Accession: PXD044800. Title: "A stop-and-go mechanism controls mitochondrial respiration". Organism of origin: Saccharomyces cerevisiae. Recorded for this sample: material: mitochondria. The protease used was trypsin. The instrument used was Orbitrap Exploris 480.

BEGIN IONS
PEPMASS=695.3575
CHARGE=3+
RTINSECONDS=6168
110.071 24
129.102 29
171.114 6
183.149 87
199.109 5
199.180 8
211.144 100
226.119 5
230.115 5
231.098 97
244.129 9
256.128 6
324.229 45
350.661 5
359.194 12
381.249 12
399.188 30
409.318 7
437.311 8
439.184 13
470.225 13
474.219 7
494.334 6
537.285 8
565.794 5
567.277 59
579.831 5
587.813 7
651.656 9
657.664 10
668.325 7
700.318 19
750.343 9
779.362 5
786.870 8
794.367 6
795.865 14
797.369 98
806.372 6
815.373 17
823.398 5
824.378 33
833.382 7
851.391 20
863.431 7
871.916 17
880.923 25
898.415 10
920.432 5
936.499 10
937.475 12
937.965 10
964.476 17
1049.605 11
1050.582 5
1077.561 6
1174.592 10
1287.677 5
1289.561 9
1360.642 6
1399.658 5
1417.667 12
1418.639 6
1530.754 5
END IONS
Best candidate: IPLLGPTLEDHTPPEDKPN(deam)
Conf.: 0.95
Elemental formula: C93H146N22O32 | Theoretical neutral mass: 2083.0474 Da | Matched intensity: 76% | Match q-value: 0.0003 | From protein: Cytochrome b-c1 complex subunit 10, mitochondrial (QCR10, P37299) | Precursor neutral mass: 2083.051 Da | Order not shown by the fragments: P6-H11, P14-E15, P18-N19
Interpreted peaks: 110.071 is Imm-H, 171.114 is LG internal, 183.149 is a2, 199.109 is PT internal, 211.144 is b2, 231.098 is y2, 244.129 is DK internal, 256.128 is GPT internal, 324.229 is b3, 350.661 is y6++, 359.194 is y3, 381.249 is PLLG internal, 399.188 is y7++, 409.318 is a4, 437.311 is b4, 439.184 is PPED internal, 470.225 is PEDK internal, 474.219 is y4, 494.334 is b5, 567.277 is PPEDK internal, 657.664 is y18+++, 700.318 is y6, 779.362 is y7-H2O, 786.870 is y14-H2O++, 795.865 is y14++, 797.369 is y7, 815.373 is y15-H2O++, 824.378 is y15++, 863.431 is b16++, 871.916 is y16-H2O++, 880.923 is y16++, 898.415 is y8, 937.475 is y17++